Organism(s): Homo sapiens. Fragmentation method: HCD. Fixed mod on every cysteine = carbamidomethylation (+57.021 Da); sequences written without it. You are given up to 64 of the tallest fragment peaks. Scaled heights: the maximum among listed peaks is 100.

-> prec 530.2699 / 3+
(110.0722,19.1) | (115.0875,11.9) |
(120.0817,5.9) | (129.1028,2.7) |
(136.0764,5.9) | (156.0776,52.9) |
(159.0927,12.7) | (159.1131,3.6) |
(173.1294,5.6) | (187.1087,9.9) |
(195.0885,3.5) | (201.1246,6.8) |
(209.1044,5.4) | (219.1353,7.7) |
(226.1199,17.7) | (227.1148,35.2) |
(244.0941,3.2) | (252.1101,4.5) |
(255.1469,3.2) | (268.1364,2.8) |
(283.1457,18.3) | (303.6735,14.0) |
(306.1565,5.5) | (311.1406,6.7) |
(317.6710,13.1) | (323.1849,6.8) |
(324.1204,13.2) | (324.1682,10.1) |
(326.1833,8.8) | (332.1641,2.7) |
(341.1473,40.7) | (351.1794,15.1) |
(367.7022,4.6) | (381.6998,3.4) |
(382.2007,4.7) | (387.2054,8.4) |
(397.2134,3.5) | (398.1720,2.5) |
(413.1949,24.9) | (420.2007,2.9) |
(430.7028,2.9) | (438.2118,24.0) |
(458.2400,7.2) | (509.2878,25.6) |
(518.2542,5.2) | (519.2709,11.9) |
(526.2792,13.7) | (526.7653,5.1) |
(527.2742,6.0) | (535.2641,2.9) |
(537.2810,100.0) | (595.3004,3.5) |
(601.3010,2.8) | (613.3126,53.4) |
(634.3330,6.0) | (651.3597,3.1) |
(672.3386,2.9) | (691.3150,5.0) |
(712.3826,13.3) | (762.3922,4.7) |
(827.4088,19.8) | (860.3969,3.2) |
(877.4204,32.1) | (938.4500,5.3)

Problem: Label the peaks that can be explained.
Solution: 110.0722 = Imm-H, 156.0776 = y1, 159.0927 = Imm-W, 159.1131 = a2, 173.1294 = SL-CO internal, 187.1087 = b2, 195.0885 = HG internal, 201.1246 = SL internal, 209.1044 = y2-H2O, 226.1199 = PQ internal, 227.1148 = y2, 244.0941 = QN(deam) internal, 252.1101 = HGG internal, 306.1565 = b3-H2O, 317.6710 = b7++, 324.1682 = b3, 341.1473 = PQN(deam) internal, 351.1794 = VHGG internal, 381.6998 = b8++, 387.2054 = SLW internal, 413.1949 = y3, 420.2007 = b5-H2O, 430.7028 = b9-NH3++, 438.2118 = b5, 458.2400 = SLWA internal, 509.2878 = a6, 518.2542 = y9-NH3++, 519.2709 = b6-H2O, 526.2792 = y4, 526.7653 = y9++, 537.2810 = b6, 595.3004 = y5-H2O, 613.3126 = y5, 634.3330 = b7, 712.3826 = y6, 762.3922 = b8, 827.4088 = y7, 860.3969 = b9-NH3, 877.4204 = b9, 938.4500 = y8-NH3

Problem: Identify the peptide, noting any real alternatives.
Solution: SVHGGVPQN(deam)VSLWAH
P(correct): 99%

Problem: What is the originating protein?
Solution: Hyaluronidase-2 (HYAL2, Q12891), residues 95 to 109.